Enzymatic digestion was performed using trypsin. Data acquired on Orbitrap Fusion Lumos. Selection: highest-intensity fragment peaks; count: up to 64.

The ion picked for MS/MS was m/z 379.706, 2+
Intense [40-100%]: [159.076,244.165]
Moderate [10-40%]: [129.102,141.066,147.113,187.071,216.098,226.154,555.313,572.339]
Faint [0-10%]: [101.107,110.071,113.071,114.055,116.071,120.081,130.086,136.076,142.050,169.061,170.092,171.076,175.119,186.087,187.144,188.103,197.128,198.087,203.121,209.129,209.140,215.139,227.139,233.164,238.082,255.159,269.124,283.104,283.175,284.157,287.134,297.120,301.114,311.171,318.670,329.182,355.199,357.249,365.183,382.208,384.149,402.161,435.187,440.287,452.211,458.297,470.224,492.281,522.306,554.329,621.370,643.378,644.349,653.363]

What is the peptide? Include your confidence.
DANTLPK
Confidence in the match: 99%
Not ruled out: none close

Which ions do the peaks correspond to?
147.113 = y_1 +K | 244.165 = y_2 +P | 357.249 = y_3 +L | 458.297 = y_4 +T | 572.339 = y_5 +N | 643.378 = y_6 +A | 187.071 = b_2 +DA | 301.114 = b_3 +N | 402.161 = b_4 +T | 129.102 = y_1-18 | 130.086 = y_1-17 | 226.154 = y_2-18 | 227.139 = y_2-17 | 440.287 = y_4-18 | 554.329 = y_5-18 | 555.313 = y_5-17 | 169.061 = b_2-18 | 283.104 = b_3-18 | 384.149 = b_4-18 | 159.076 = a_2 | 186.087 = int(AN) | 187.144 = int(TL-28) | 188.103 = int(NT-28) | 197.128 = int(TL-18) | 198.087 = int(NT-18) | 215.139 = int(TL) | 216.098 = int(NT) | 269.124 = int(ANT-18) | 287.134 = int(ANT) | 311.171 = int(NTL-18) | 329.182 = int(NTL) | 101.107 = immonium K

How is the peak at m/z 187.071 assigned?
The signal at m/z 187.071 corresponds to b_2, namely the first 2 residues (DA), charge 1+.

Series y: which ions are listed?
y1, y2, y3, y4, y5 and y6.

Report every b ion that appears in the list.
b2, b3 and b4.